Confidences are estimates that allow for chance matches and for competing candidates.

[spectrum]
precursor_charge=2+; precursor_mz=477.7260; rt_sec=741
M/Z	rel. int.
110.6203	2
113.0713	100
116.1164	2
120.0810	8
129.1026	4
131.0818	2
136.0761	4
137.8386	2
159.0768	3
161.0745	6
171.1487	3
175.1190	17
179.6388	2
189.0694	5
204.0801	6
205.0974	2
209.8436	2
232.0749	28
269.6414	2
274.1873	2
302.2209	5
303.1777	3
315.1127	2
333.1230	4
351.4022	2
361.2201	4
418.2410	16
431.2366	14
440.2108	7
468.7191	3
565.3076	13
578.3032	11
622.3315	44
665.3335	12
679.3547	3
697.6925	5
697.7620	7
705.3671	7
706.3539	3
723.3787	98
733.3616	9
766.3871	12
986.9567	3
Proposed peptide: GMTSFGAQR (secure)
Mods: none; Formula: C39H63N13O13S; Calculated monoisotopic mass: 953.4389 Da; Mass error: -1.5 ppm; Cleavages seen: 6 of 8; Precursor neutral mass: 953.437 Da; Order not shown by the fragments: G1-M2, G6-A7
Fragment assignments: 175.1190 [y1], 431.2366 [y4], 665.3335 [y6], 766.3871 [y7], 578.3032 [y5], 120.0810 [F immonium], 440.2108 [y8-H2O++], 161.0745 [a2], 189.0694 [b2], 468.7191 [prec-H2O++], 303.1777 [y2]

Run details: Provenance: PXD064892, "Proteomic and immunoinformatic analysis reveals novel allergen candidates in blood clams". Digestion enzyme: trypsin. The data come from Orbitrap Exploris 240.